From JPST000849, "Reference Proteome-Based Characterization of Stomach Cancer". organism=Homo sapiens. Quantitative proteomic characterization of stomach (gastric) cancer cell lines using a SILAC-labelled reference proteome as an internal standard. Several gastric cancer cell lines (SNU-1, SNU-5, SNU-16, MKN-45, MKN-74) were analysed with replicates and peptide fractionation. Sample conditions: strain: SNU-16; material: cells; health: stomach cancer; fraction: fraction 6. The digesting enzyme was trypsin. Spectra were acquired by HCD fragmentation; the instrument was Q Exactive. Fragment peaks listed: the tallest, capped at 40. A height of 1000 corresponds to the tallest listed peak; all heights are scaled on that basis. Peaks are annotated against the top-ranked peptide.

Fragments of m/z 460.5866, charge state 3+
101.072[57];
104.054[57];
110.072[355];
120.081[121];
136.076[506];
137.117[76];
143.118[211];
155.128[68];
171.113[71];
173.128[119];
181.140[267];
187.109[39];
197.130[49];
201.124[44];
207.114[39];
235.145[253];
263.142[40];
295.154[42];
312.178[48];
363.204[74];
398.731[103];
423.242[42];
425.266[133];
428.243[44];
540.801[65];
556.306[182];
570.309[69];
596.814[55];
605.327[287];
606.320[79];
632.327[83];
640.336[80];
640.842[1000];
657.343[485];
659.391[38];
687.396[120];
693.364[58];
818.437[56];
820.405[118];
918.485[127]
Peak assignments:
| m/z | ion |
|---|---|
| 181.140 | y1 +R(+6.02) |
| 312.178 | y2 +M |
| 425.266 | y3 +L |
| 556.306 | y4 +M |
| 693.364 | y5 +H |
| 918.485 | y7 +PQ |
| 540.801 | y8^2 +R(+6.02) |
| 605.327 | y9^2 +E |
| 640.842 | y10^2 +A |
| 171.113 | b2 +VA |
| 687.396 | b6 |
| 295.154 | y2-NH3 |
| 596.814 | y9-NH3^2 |
| 632.327 | y10-NH3^2 |
| 143.118 | a2 |
| 659.391 | a6 |
| 101.072 | imm Q |
| 104.054 | imm M |
| 110.072 | imm H |
Best hit: VAER(+6.02)PQHMLMR(+6.02) - 0.99
PTMs: a heavy SILAC label on R4 and a heavy SILAC label on R11
Monoisotopic mass: 1378.7365 Da
Share of listed intensity explained: 57%
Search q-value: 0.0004
Source protein: Ribonucleoside-diphosphate reductase large subunit (RRM1, P23921)
Location: 163-173
Taxon: Homo sapiens
Neutral mass: 1378.738 Da
Stretches of unproven order: P5-Q6